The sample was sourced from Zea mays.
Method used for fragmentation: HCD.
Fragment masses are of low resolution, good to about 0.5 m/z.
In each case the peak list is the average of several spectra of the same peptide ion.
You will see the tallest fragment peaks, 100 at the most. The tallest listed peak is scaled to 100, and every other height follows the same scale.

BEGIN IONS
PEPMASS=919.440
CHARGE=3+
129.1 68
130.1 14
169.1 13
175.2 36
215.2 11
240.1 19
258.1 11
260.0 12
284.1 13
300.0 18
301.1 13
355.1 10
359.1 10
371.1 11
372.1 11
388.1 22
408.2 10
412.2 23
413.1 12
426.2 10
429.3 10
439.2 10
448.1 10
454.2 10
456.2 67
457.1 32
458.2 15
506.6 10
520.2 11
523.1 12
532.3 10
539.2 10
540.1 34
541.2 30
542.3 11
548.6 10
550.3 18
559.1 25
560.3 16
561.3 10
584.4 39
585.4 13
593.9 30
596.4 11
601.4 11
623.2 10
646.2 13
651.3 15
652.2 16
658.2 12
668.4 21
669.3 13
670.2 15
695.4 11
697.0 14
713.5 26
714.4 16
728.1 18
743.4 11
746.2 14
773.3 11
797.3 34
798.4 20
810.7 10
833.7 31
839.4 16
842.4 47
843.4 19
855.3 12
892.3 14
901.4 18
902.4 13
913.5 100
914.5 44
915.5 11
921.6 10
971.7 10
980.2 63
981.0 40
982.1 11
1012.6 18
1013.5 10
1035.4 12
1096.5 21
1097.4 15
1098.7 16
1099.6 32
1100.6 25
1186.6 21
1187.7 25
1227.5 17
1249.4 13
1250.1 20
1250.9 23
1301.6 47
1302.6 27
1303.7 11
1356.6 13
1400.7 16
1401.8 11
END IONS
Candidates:
- [Acetyl]-SKPADQQPSDMQ[Deamidated]VDSSVAEEKPAIR (50%)
- [Acetyl]-SKPADQ[Deamidated]QPSDMQVDSSVAEEKPAIR (25%)
- [Acetyl]-SKPADQQ[Deamidated]PSDMQVDSSVAEEKPAIR (20%)
Assigned peaks (top candidate):
175.2  y(1) +R
359.1  y(3) +AI
456.2  y(4) +P
584.4  y(5) +K
713.5  y(6) +E
842.4  y(7) +E
913.5  y(8) +A
1012.6  y(9) +V
1099.6  y(10) +S
550.3  y(10)^2+
1186.6  y(11) +S
593.9  y(11)^2+
1301.6  y(12) +D
1400.7  y(13) +V
980.2  y(18)^2+
1250.1  y(23)^2+
833.7  y(23)^3+
258.1  b(2) +[Acetyl]-SK
355.1  b(3) +P
426.2  b(4) +A
797.3  b(7) +DQQ
1096.5  b(10) +PSD
1227.5  b(11) +M
1356.6  b(12) +Q[Deamidated]
439.2  y(4)-17
408.2  b(4)-18
652.2  b(6)-17
651.3  y(12)^2+ or b(6)-18
585.4  y(5) isotope
714.4  y(6) isotope
798.4  b(7) isotope
843.4  y(7) isotope
914.5  y(8) isotope
1013.5  y(9) isotope
1097.4  b(10) isotope
1100.6  y(10) isotope
1302.6  y(12) isotope
1401.8  y(13) isotope